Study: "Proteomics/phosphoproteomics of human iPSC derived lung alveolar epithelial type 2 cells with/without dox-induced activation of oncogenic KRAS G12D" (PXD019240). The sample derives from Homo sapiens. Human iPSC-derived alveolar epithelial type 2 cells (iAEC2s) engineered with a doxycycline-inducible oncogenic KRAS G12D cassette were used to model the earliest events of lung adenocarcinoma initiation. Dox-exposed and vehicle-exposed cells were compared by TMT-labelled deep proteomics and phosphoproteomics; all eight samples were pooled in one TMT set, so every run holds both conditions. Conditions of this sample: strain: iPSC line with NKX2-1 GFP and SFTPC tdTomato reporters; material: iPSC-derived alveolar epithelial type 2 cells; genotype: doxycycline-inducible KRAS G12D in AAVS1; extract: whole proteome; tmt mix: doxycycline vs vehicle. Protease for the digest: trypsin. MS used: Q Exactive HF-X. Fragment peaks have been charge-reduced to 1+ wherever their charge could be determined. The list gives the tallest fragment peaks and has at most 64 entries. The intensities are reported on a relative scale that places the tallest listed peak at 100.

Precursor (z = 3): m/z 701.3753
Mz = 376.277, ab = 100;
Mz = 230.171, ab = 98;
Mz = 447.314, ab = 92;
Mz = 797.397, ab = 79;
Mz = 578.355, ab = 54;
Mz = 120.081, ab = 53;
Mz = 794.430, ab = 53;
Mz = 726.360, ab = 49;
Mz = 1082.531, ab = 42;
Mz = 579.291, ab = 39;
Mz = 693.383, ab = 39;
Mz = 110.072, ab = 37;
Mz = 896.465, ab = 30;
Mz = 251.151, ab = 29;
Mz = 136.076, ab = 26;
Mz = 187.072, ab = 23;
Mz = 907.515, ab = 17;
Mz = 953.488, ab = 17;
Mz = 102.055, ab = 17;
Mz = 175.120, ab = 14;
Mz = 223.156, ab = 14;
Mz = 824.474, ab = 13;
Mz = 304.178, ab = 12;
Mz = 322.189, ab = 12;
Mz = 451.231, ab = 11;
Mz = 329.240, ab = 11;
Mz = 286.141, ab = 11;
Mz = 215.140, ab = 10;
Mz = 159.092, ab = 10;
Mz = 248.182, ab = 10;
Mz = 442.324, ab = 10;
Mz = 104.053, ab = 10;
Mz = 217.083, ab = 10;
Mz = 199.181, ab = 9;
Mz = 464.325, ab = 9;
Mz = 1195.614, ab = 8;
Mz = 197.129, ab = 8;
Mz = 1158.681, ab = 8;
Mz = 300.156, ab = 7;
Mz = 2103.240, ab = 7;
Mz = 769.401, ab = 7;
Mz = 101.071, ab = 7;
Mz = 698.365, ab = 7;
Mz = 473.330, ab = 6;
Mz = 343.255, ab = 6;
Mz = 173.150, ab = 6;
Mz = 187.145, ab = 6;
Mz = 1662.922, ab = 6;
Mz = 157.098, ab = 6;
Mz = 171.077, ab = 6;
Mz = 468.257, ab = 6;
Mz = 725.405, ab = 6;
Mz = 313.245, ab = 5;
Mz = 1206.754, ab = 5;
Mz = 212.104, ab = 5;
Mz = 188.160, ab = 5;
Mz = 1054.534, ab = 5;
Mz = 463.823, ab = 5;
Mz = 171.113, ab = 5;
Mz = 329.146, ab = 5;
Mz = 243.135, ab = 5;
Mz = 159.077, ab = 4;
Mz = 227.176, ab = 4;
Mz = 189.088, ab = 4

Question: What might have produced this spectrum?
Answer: HLAEQFAVGEIITDMAK[TMT6plex], 0.99

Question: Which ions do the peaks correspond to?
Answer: 101.07: immonium Q, 102.06: immonium E, 104.05: immonium M, 110.07: immonium H, 120.08: immonium F, 157.10: int VG, 159.08: int GE-28, 171.11: int AV, 187.07: int GE, 187.15: int IT-28, 189.09: int TD-28, 197.13: int IT-18, 199.18: int II-28, 215.14: int IT, 217.08: int TD, 223.16: a2, 227.18: int II, 230.17: whole tag, 243.14: int EI, 251.15: b2, 286.14: int VGE, 300.16: int GEI, 304.18: b3-18, 322.19: b3, 329.15: int AEQ, 376.28: y1, 447.31: y2, 451.23: b4, 578.36: y3, 579.29: b5, 693.38: y4, 698.37: a6, 726.36: b6, 769.40: a7, 794.43: y5, 797.40: b7, 896.47: b8, 907.52: y6, 953.49: b9, 1054.53: a10, 1082.53: b10, 1195.61: b11

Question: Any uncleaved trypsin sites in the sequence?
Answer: No.

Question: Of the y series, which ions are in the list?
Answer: y1, y2, y3, y4, y5 and y6.

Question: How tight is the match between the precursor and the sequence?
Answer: A theoretical m/z of 701.3766 puts the error at -1.9 ppm.

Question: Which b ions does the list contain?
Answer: b2, b3, b4, b5, b6, b7, b8, b9, b10 and b11.